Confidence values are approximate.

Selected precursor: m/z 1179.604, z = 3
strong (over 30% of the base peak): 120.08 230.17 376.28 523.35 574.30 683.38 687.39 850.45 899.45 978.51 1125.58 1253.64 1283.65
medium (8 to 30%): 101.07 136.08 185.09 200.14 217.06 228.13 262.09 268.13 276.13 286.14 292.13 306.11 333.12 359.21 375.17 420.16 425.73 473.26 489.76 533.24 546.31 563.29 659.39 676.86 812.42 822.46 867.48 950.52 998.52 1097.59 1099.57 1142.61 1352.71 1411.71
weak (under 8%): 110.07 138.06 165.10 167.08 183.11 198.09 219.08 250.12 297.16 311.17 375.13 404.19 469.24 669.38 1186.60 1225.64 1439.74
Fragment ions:
687.39,b4
978.51,b6
850.45,b5
230.17,cleaved tag
899.45,y5
1283.65,y9
376.28,y1
683.38,y3
574.30,b3
1253.64,b8
120.08,immonium F
1125.58,b7
523.35,y2
262.09,internal M[+15.9949]N
276.13,internal QF
136.08,immonium Y
268.13,internal PST-H2O
1352.71,b9
812.42,y4
659.39,a4
1411.71,y11
228.13,internal QV
292.13,internal YQ
473.26,b2
998.52,y6
359.21,b1
420.16,internal SAM[+15.9949]N
101.07,immonium Q
546.31,a3
333.12,internal AM[+15.9949]N
375.17,internal M[+15.9949]NI
200.14,internal QV-CO
950.52,a6
822.46,a5
1097.59,a7
306.11,internal SAM[+15.9949]
286.14,internal PST
185.09,internal PS
1099.57,y7
219.08,internal AM[+15.9949]
404.19,internal QFQ
1225.64,a8
167.08,internal PS-H2O
1439.74,b10
669.38,b4-H2O
1186.60,y8
Top candidate: [+229.1629]-ENTLYQFQVSAM[+15.9949]NIAGLGAPSTVSEC[+57.0215]FK[+229.1629] (prob. 99%)
Modified residues: a TMT 6/10/11-plex tag on the N-terminus, oxidation on M12, carbamidomethylation on C26 and a TMT 6/10/11-plex tag on K28
Molecular formula: C150[13C]8H248N36[15N]2O49S2
Theoretical neutral mass: 3535.7733 Da
Share of listed intensity explained: 88%
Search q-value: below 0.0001
Neutral mass: 3535.790 Da

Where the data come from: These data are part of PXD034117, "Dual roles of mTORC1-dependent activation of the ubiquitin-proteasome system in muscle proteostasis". Biological source: Mus musculus. The sample: material: skeletal muscle. Digestion: trypsin. Source instrument: Q Exactive HF.